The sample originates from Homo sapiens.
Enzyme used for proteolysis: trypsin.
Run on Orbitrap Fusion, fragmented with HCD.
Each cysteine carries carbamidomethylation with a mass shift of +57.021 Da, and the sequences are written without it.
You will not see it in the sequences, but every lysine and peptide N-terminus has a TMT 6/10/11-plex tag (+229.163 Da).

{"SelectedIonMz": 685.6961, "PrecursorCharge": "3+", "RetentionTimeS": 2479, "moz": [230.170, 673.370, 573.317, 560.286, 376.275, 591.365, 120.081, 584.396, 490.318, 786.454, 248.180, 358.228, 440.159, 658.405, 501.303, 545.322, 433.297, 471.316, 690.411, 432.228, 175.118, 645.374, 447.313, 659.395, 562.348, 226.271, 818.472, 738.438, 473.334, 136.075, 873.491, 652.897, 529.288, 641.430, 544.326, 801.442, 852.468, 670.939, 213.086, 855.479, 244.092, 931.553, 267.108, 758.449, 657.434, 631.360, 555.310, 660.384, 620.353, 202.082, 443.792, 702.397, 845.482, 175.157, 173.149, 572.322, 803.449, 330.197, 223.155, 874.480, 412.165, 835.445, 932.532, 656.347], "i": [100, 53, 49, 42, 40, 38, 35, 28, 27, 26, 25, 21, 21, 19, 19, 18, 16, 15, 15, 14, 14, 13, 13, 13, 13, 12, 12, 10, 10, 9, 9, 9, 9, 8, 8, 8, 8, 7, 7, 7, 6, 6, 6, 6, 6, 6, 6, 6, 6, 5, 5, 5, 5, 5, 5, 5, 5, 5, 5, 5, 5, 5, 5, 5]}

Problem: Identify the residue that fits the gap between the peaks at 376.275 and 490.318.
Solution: The gap equals 114.043 and corresponds to asparagine (N), which has a residue mass of 114.043.

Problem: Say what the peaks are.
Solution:
120.081  imm(F)
230.170  tag ion
376.275  y1
432.228  b2
490.318  y2
560.286  b3
591.365  y3
645.374  a4
656.347  b4-NH3
673.370  b4
738.438  y4
786.454  b5
835.445  y5-NH3
855.479  b6-H2O
873.491  b6

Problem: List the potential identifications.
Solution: SDQLLSSNENFTNK
Est. probability: 99%

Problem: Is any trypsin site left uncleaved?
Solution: The peptide contains none.

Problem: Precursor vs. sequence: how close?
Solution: Using the theoretical m/z of 685.6968, one obtains an error of -1.0 ppm.

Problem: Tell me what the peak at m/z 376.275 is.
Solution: The peak at m/z 376.275 belongs to y1, i.e. the last residue (K), charge 1+.